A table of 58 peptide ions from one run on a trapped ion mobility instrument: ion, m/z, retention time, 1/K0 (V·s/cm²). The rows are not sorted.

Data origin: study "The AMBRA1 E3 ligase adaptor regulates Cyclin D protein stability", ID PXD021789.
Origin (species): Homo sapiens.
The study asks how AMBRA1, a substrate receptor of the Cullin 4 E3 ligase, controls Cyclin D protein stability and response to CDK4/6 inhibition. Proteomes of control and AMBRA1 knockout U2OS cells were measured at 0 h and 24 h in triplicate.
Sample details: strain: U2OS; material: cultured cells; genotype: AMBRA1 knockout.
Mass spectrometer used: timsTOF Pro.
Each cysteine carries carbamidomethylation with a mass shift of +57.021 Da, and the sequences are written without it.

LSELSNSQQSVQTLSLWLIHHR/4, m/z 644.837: 28.9 min, 1/K0 0.891
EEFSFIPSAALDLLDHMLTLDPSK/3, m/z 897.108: 46.9 min, 1/K0 1.016
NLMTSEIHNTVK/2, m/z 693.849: 13.6 min, 1/K0 1.033
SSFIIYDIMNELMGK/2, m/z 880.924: 43.5 min, 1/K0 1.092
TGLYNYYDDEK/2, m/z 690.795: 14.4 min, 1/K0 1.003
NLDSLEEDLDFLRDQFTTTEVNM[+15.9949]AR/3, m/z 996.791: 36.8 min, 1/K0 1.037
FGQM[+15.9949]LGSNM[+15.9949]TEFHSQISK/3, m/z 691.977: 14.8 min, 1/K0 0.930
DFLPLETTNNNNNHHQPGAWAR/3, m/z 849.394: 19.5 min, 1/K0 1.013
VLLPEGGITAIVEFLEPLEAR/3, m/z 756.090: 46.5 min, 1/K0 1.016
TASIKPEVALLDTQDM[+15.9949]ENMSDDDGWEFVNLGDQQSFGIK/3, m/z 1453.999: 33.2 min, 1/K0 1.202
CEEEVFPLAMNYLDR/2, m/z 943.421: 30.0 min, 1/K0 1.138
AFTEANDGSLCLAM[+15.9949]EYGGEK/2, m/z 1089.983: 20.1 min, 1/K0 1.216
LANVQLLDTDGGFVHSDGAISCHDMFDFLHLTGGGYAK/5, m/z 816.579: 33.2 min, 1/K0 1.039
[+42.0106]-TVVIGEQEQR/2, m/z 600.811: 23.2 min, 1/K0 0.923
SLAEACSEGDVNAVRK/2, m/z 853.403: 9.6 min, 1/K0 1.156
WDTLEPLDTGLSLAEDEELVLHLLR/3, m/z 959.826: 43.9 min, 1/K0 1.119
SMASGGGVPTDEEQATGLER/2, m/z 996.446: 14.5 min, 1/K0 1.139
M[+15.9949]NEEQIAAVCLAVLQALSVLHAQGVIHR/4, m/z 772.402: 42.1 min, 1/K0 1.008
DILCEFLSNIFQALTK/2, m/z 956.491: 47.2 min, 1/K0 1.189
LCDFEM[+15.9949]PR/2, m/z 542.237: 7.8 min, 1/K0 0.859
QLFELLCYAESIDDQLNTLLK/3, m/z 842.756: 45.6 min, 1/K0 1.062
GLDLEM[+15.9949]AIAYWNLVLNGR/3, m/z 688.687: 42.5 min, 1/K0 0.961
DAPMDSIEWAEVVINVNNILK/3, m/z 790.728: 43.0 min, 1/K0 1.044
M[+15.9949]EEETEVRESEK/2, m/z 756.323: 1.3 min, 1/K0 1.006
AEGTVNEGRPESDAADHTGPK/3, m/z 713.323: 5.4 min, 1/K0 0.918
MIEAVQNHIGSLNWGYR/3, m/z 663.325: 22.4 min, 1/K0 0.878
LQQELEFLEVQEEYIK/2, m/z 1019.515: 29.2 min, 1/K0 1.186
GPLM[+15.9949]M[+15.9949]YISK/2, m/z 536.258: 13.6 min, 1/K0 0.879
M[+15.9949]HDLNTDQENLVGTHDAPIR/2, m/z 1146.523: 14.3 min, 1/K0 1.250
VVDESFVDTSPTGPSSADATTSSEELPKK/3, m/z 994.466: 17.7 min, 1/K0 1.036
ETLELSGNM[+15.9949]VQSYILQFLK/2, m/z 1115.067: 38.7 min, 1/K0 1.229
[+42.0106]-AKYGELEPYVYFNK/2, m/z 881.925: 22.1 min, 1/K0 1.131
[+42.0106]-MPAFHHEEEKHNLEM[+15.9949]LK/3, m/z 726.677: 10.5 min, 1/K0 0.963
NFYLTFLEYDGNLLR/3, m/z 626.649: 30.8 min, 1/K0 0.930
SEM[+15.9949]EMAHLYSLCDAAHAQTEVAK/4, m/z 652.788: 18.7 min, 1/K0 0.955
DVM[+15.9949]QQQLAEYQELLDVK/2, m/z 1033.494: 27.2 min, 1/K0 1.202
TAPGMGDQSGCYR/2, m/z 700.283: 7.5 min, 1/K0 0.971
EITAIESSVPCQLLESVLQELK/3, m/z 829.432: 44.2 min, 1/K0 1.034
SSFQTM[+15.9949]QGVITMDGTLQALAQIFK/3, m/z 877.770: 42.4 min, 1/K0 1.107
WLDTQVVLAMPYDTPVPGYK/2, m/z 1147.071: 32.1 min, 1/K0 1.262
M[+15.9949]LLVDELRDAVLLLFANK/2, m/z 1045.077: 46.3 min, 1/K0 1.220
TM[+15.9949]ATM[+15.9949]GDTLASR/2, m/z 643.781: 5.0 min, 1/K0 0.934
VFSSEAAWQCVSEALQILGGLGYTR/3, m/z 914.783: 45.9 min, 1/K0 1.032
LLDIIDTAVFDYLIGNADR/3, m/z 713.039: 43.0 min, 1/K0 0.973
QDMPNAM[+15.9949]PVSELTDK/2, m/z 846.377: 16.4 min, 1/K0 1.070
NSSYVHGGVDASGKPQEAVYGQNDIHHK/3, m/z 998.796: 10.3 min, 1/K0 1.168
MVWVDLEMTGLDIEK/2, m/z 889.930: 32.6 min, 1/K0 1.119
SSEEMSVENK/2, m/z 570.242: 3.3 min, 1/K0 0.857
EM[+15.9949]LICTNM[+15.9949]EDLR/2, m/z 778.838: 14.8 min, 1/K0 1.037
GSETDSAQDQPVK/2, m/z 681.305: 1.5 min, 1/K0 0.943
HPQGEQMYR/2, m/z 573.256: 0.1 min, 1/K0 0.894
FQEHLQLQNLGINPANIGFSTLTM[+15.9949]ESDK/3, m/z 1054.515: 31.1 min, 1/K0 1.089
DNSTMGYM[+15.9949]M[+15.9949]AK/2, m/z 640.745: 5.8 min, 1/K0 0.924
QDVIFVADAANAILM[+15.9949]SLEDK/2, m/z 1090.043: 42.2 min, 1/K0 1.255
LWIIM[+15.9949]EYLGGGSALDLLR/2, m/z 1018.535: 39.4 min, 1/K0 1.212
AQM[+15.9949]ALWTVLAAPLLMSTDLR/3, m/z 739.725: 42.5 min, 1/K0 1.042
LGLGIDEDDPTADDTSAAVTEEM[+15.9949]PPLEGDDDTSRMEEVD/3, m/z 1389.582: 25.4 min, 1/K0 1.186
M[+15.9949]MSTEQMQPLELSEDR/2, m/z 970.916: 15.6 min, 1/K0 1.143